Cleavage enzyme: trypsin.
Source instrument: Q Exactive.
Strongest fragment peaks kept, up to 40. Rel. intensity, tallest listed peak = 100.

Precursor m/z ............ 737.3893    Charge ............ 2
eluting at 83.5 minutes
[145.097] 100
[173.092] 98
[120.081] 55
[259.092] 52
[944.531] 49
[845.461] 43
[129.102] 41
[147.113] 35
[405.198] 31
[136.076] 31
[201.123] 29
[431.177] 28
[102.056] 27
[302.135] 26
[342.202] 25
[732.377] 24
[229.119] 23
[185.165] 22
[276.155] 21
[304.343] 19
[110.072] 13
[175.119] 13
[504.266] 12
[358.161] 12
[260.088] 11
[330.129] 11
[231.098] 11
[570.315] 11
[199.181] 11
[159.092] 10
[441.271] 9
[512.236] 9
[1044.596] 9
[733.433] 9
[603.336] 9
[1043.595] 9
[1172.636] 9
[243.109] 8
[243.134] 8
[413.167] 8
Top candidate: TAEEVVLEVVEEK - confident
PTMs: none
Mass error: +2.1 ppm
Matched intensity: 78%
Bonds covered: 11 of 12
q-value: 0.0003
Peptide ends: one end was not made by the enzyme
Marked peaks:
102.056	E immonium
129.102	y1-H2O
145.097	a2
147.113	y1
173.092	b2
201.123	int. EV-CO
229.119	int. EV
231.098	int. EE-CO
243.134	int. LE
259.092	int. EE
276.155	y2
302.135	b3
330.129	int. AEE
342.202	int. VLE
358.161	int. EEV
405.198	y3
413.167	b4-H2O
431.177	b4
441.271	int. EVVL
504.266	y4
512.236	b5-H2O
603.336	y5
732.377	y6
845.461	y7
944.531	y8
1043.595	y9
1044.596	y9+i
1172.636	y10